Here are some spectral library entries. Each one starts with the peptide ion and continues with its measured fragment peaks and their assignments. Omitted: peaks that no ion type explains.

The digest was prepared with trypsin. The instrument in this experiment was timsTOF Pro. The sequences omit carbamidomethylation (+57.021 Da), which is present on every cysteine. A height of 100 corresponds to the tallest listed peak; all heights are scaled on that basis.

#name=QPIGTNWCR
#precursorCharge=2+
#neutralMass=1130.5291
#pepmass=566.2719
   Ion m/z      I (%)        ion
================================
   793.339        100         y6
   906.420         53         y7
   635.270         35         y4
   775.324         19     y6-H2O
   618.243         13     y4-NH3
   504.207         13     y3-NH3
   557.266         11 precursor-H2O^2
   736.323         10         y5
   521.225          8         y3
   889.403          6     y7-NH3
   593.303          4     b6-H2O
   318.123          4     y2-NH3
   378.210          3     b4-H2O
   388.169          3   y6-H2O^2
  1003.480          3         y8
   985.457          2     y8-H2O
   347.117          2     int WC
   319.121          2  int WC-CO
Match probability: 0.99